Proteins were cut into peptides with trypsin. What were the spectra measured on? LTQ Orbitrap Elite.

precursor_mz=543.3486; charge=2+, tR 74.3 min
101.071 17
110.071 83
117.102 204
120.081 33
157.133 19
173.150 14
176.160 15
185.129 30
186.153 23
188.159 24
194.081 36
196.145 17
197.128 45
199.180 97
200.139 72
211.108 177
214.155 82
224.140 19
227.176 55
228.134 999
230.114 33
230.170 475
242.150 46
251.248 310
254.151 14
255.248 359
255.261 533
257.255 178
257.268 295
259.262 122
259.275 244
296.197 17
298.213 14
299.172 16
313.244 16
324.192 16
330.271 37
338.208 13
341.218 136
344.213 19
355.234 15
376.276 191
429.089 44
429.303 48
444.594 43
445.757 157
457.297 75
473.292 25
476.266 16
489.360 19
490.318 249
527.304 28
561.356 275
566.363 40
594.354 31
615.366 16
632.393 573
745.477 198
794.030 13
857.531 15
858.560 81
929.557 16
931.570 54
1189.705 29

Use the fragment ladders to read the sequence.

The precursor ion (m/z 543.3486, charge 2+) has a neutral mass of 1084.683 Da.

y series from the C-terminal end, starting value H2O + H+ (19.018):
y1 376.276: +357.258 = K(+229.16)
y2 490.318: +114.042 = N
y3 561.356: +71.038 = A
y4 632.393: +71.037 = A
y5 745.477: +113.084 = L/I
y6 858.560: +113.083 = L/I
Subtract the last y ion from the whole peptide (MH+): 227.13 = tentatively A + R, or L/I + N, or Q + V, order unknown

b series (read from the N-terminus; start 1.007, a proton):
b2 228.134: +227.127 = tentatively A + R, or L/I + N, or Q + V, order unknown
b3 341.218: +113.084 = L/I

Combined: <227.127>LLAANK(+229.16). These steps give only the mass of each gap. L is written for L/I.

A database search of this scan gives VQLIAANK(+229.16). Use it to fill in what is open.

227.127 = VQ (calculated 227.127)
Calculated mass 1084.681 Da; observed 1084.683 Da.

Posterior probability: 0.99
Fragment ions: 228.134 [b2]; 632.393 [y4]; 230.170 [cleaved tag]; 561.356 [y3]; 490.318 [y2]; 745.477 [y5]; 376.276 [y1]; 211.108 [b2-NH3]; 341.218 [b3]; 199.180 [internal LI-CO]; 214.155 [internal QL-CO]; 858.560 [y6]; 200.139 [a2]; 227.176 [internal LI]; 242.150 [internal QL]; 185.129 [internal IA]; 473.292 [y2-NH3]; 157.133 [internal IA-CO]; 101.071 [imm. Q]; 324.192 [b3-NH3]; 615.366 [y4-NH3]; 355.234 [internal QLI]; 298.213 [internal LIA]